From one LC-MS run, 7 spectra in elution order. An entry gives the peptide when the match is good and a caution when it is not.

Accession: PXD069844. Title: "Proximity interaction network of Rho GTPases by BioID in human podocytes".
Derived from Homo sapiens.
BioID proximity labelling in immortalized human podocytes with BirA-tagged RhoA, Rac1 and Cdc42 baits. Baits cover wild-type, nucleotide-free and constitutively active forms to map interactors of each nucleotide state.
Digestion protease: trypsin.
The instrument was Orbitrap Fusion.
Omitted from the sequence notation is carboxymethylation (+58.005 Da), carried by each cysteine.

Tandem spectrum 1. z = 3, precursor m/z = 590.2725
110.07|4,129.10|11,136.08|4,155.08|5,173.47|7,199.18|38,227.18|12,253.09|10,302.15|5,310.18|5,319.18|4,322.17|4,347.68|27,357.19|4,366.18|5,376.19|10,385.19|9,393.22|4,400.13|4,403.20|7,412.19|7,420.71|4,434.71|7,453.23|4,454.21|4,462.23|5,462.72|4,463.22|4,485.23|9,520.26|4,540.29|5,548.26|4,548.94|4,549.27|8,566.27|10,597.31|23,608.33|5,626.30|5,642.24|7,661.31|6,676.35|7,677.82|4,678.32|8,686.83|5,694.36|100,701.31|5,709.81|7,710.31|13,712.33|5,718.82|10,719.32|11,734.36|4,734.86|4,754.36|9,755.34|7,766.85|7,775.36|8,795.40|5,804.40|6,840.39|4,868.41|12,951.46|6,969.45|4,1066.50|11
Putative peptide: unidentified
Measured neutral mass: 1767.796 Da

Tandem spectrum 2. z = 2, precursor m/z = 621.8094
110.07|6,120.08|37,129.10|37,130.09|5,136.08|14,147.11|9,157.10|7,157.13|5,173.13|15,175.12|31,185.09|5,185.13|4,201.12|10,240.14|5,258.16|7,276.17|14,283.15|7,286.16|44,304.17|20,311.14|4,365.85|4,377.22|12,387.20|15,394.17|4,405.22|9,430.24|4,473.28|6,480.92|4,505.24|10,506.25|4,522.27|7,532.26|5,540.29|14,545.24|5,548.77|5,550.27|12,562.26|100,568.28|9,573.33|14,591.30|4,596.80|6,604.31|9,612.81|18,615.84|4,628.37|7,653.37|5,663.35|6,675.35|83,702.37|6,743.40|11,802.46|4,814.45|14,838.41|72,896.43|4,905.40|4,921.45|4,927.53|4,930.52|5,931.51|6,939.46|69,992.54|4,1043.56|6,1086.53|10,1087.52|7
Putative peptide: K(fo)FTYLGSQDR [65%]; alternatively (fo)-KFTYLGSQDR [25%]
Positional isomers that this scan does not fully resolve.
Measured neutral mass: 1241.604 Da
Explained peaks, assuming the first:
120.08 → imm(F)
129.10 → a1
136.08 → imm(Y)
175.12 → y1
276.17 → a2
286.16 → b2-H2O
304.17 → b2
377.22 → a3
387.20 → b3-H2O
405.22 → b3
505.24 → y4
540.29 → a4
545.24 → y5-NH3
550.27 → b4-H2O
562.26 → y5
568.28 → b4
612.81 → prec-H2O²⁺
663.35 → b5-H2O
675.35 → y6
838.41 → y7
921.45 → y8-H2O
939.46 → y8
1086.53 → y9

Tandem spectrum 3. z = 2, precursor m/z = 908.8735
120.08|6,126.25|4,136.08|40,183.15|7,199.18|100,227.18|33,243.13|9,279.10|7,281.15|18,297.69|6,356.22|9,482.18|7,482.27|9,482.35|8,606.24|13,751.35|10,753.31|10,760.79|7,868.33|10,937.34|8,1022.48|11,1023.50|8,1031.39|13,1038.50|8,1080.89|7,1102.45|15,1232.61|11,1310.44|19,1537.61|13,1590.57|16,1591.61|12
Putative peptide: IIEEDDAYDFSTDYV plus a sodium ion in place of a proton (+21.982 Da), site not determined [90%]
Measured neutral mass: 1815.732 Da
Explained peaks:
120.08 → imm(F)
136.08 → imm(Y)
199.18 → a2
227.18 → b2
243.13 → int. IE
281.15 → y2
356.22 → b3
606.24 → y5
753.31 → y6
868.33 → y7
1031.39 → y8
1102.45 → y9
1590.57 → y13

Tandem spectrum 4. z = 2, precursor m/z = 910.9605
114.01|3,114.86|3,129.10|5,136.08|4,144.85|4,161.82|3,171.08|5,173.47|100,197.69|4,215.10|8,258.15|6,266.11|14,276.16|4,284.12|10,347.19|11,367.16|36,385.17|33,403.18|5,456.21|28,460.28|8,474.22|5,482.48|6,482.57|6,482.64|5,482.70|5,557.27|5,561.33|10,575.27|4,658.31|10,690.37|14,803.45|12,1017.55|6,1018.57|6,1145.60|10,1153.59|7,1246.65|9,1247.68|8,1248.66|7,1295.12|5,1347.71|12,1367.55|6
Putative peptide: (fo)-VSSTATTQDVIETLAEK [75%]; alternatively VS(fo)STATTQDVIETLAEK [10%]
Positional isomers that this scan does not fully resolve.
Measured neutral mass: 1819.906 Da
Explained peaks, assuming the first:
129.10 → y1-H2O
215.10 → b2
258.15 → y2-H2O
276.16 → y2
284.12 → b3-H2O
347.19 → y3
385.17 → b4-H2O
403.18 → b4
456.21 → b5-H2O
460.28 → y4
474.22 → b5
557.27 → b6-H2O
561.33 → y5
575.27 → b6
658.31 → b7-H2O
690.37 → y6
803.45 → y7
1017.55 → y9
1145.60 → y10
1246.65 → y11
1347.71 → y12

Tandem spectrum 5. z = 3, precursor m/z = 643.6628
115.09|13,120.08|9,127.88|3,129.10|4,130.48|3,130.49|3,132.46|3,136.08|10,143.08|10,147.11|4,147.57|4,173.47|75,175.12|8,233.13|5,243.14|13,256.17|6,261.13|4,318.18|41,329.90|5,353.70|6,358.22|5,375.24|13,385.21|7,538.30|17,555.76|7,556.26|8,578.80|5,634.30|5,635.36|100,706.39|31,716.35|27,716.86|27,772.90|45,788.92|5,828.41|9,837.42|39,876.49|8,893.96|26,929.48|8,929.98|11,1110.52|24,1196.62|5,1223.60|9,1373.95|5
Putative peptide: AALELFEQEGLAPYLSR with a sodium ion in place of a proton (+21.982 Da) (unlocalised) [90%]
Measured neutral mass: 1927.967 Da
Explained peaks:
115.09 → a2
120.08 → imm(F)
136.08 → imm(Y)
143.08 → b2
175.12 → y1
233.13 → int. PY-CO
243.14 → int. LE
256.17 → b3
261.13 → int. PY
318.18 → y5²⁺
353.70 → y6²⁺
358.22 → y3-NH3
375.24 → y3
385.21 → b4
538.30 → y4
634.30 → y11-NH3²⁺
635.36 → y5
706.39 → y6
716.35 → y12²⁺
716.86 → y12²⁺ 13C
772.90 → y13²⁺
828.41 → y14-H2O²⁺
837.42 → y14²⁺
876.49 → y8
893.96 → y15²⁺
929.48 → y16²⁺
929.98 → y16²⁺ 13C
1110.52 → b10
1223.60 → b11

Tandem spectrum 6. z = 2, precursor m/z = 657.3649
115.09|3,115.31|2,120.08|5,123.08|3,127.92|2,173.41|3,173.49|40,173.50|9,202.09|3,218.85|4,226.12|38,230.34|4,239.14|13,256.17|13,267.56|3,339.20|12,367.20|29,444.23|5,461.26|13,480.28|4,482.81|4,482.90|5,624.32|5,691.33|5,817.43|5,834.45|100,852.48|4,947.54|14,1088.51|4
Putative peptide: (fo)-LPQLPITNFSR [40%]
Measured neutral mass: 1312.715 Da
Explained peaks:
120.08 → imm(F)
226.12 → int. PQ
239.14 → b2
339.20 → a3
367.20 → b3
624.32 → y5
834.45 → y7
947.54 → y8

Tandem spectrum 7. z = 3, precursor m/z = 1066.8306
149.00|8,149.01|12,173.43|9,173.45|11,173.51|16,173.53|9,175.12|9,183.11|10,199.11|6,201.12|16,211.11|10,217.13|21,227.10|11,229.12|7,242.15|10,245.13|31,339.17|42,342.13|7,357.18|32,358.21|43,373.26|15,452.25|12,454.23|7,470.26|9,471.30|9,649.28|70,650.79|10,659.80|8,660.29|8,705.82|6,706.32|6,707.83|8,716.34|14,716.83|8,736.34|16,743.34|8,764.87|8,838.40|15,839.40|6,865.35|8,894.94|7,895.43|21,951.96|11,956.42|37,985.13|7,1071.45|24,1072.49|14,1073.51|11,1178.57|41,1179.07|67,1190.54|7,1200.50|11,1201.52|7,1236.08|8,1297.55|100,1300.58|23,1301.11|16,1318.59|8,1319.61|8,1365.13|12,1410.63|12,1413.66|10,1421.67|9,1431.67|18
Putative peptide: EVQLEEDPDLQLPFLLPEDGYSCDVVR and a sodium ion in place of a proton (+21.982 Da), position not fixed by the fragments [90%]
Measured neutral mass: 3197.470 Da
Explained peaks:
175.12 → y1
199.11 → int. PE-CO
201.12 → a2
211.11 → b2-H2O
217.13 → int. PF-CO
227.10 → int. PE
229.12 → b2
242.15 → int. QL
245.13 → int. PF
339.17 → b3-H2O
342.13 → int. PED
357.18 → b3
358.21 → int. LPF
373.26 → y3
452.25 → b4-H2O
454.23 → int. PDLQ
470.26 → b4
471.30 → int. LPFL
649.28 → y11²⁺
705.82 → y12²⁺
706.32 → y12²⁺ 13C
736.34 → y6
865.35 → b7
956.42 → y8
1071.45 → y9
1190.54 → b10
1200.50 → y10
1236.08 → y21²⁺
1297.55 → y11
1318.59 → b11
1365.13 → y23²⁺
1410.63 → y12
1413.66 → b12-H2O
1421.67 → y24²⁺
1431.67 → b12